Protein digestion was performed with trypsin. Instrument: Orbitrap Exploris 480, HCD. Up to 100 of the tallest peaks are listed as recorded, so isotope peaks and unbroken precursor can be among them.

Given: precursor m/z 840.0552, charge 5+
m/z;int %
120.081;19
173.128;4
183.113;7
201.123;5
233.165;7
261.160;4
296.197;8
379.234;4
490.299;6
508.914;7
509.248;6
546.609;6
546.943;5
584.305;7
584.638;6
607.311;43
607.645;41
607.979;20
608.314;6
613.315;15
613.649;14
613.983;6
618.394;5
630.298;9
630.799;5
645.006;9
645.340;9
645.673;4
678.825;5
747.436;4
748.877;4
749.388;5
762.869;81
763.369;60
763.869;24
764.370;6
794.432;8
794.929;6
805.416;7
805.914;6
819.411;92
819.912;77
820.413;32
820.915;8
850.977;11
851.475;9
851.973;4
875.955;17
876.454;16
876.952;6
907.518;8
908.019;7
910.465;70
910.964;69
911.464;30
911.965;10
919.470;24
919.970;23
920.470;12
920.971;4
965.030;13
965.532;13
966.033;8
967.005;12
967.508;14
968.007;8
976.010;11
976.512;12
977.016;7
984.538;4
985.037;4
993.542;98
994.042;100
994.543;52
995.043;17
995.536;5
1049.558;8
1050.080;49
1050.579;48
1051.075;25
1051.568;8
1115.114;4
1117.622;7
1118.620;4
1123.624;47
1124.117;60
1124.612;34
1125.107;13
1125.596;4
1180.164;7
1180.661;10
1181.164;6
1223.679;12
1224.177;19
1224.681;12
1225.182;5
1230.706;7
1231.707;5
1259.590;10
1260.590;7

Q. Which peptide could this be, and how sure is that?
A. SGNEHRLGAHEAPPAIISIFLGDLLDEIIEQIEKGGTKK
Posterior probability: 0.99

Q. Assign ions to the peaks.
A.
120.081: Imm-F
173.128: IS-28 internal
183.113: IS-18 internal
201.123: IS internal
233.165: IF-28 internal
261.160: IF internal
379.234: PPAI internal
490.299: y5
508.914: b15^3
509.248: b15^3 isotope
546.609: b16^3
546.943: b16^3 isotope
584.305: b17^3
584.638: b17^3 isotope
613.315: b18^3
613.649: b18^3 isotope
613.983: b18^3 2nd isotope
618.394: y6
630.298: b12^2
630.799: b12^2 isotope
678.825: b13^2
747.436: y7
762.869: b15^2
763.369: b15^2 isotope
763.869: b15^2 2nd isotope
764.370: b15^2 3rd isotope
794.432: y14^2
794.929: y14^2 isotope
819.411: b16^2
819.912: b16^2 isotope
820.413: b16^2 2nd isotope
820.915: b16^2 3rd isotope
850.977: y15^2
851.475: y15^2 isotope
851.973: y15^2 2nd isotope
875.955: b17^2
876.454: b17^2 isotope
876.952: b17^2 2nd isotope
907.518: y16^2
908.019: y16^2 isotope
910.465: b18-18^2
910.964: b18-18^2 isotope
911.464: b18-18^2 2nd isotope
911.965: b18-18^2 3rd isotope
919.470: b18^2
919.970: b18^2 isotope
920.470: b18^2 2nd isotope
920.971: b18^2 3rd isotope
965.030: y17^2
965.532: y17^2 isotope
966.033: y17^2 2nd isotope
967.005: b19-18^2
967.508: b19-18^2 isotope
968.007: b19-18^2 2nd isotope
976.010: b19^2
976.512: b19^2 isotope
977.016: b19^2 2nd isotope
984.538: y18-18^2
985.037: y18-18^2 isotope
993.542: y18^2
994.042: y18^2 isotope
994.543: y18^2 2nd isotope
995.043: y18^2 3rd isotope
1050.080: y19^2
1050.579: y19^2 isotope
1051.075: y19^2 2nd isotope
1051.568: y19^2 3rd isotope
1115.114: y20-17^2
1117.622: y10
1118.620: y10 isotope
1123.624: y20^2
1124.117: y20^2 isotope
1124.612: y20^2 2nd isotope
1125.107: y20^2 3rd isotope
1180.164: y21^2
1180.661: y21^2 isotope
1181.164: y21^2 2nd isotope
1223.679: y22^2
1224.177: y22^2 isotope
1224.681: y22^2 2nd isotope
1225.182: y22^2 3rd isotope
1230.706: y11
1231.707: y11 isotope
1259.590: b12
1260.590: b12 isotope

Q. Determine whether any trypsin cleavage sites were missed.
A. Uncut after R6, K34 and K38; total 3.